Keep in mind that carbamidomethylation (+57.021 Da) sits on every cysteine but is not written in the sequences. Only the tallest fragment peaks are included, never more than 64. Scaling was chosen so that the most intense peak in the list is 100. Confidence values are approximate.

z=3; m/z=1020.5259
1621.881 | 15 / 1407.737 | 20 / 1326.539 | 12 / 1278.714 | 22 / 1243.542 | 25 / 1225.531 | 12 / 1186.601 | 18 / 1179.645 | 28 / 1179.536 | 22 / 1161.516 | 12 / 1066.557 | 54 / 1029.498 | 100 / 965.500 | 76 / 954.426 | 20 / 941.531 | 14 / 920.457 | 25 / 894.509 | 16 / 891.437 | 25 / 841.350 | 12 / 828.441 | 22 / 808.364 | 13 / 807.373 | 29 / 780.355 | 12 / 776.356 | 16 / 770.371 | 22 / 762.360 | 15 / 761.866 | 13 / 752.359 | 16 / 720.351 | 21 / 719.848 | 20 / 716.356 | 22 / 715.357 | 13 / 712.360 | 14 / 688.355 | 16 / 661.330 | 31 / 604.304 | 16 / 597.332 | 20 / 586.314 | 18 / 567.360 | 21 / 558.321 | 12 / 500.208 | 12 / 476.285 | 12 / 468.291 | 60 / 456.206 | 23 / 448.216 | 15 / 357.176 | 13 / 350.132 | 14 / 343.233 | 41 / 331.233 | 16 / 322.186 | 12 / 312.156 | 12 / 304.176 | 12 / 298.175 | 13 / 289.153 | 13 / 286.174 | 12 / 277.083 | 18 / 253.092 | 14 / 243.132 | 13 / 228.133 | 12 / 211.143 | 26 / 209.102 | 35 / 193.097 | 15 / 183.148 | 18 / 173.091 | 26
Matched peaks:
  331.233 y3 +AIK
  468.291 y4 +H
  567.360 y5 +V
  894.509 y8 +NNV
  1066.557 y10 +GD
  1179.645 y11 +L
  1278.714 y12 +V
  1407.737 y13 +E
  1621.881 y15 +TL
  586.314 b5
  715.357 b6 +E
  828.441 b7 +I
  941.531 b8 +L
  1186.601 b10 +MN
  719.848 b12²⁺ +HD
  770.371 b13²⁺ +T
  891.437 b15²⁺ +LE
  456.206 b4-NH3
  761.866 b13-NH3²⁺
  558.321 a5
  322.186 internal-HAI
  357.176 internal-ENI
  720.351 b12²⁺ isotope
Suggested sequence: KTENIEILMNHDTLEVLGDNNVVHAIK (prob. 99%)
Mods: none | Calculated mass: 3058.5757 Da | Precursor mass error: -6.5 ppm | Share of listed intensity explained: 36% | Backbone bonds with an ion: 15 of 26 | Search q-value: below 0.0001 | From protein: Thioredoxin reductase (Fjoh_0199, A5FNI6) | Stretches of unproven order: K1-I5, M9-N10, H11-D12, G18-D19, N20-V22, A25-K27

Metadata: Source organism: Flavobacterium johnsoniae UW101. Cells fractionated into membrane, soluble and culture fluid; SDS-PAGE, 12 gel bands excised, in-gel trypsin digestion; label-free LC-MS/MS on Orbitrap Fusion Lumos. The sample: strain: UW101; material: soluble fraction; extract: SDS-PAGE gel bands, trypsin digest. The proteins had been digested by trypsin. Acquisition instrument: Orbitrap Fusion Lumos.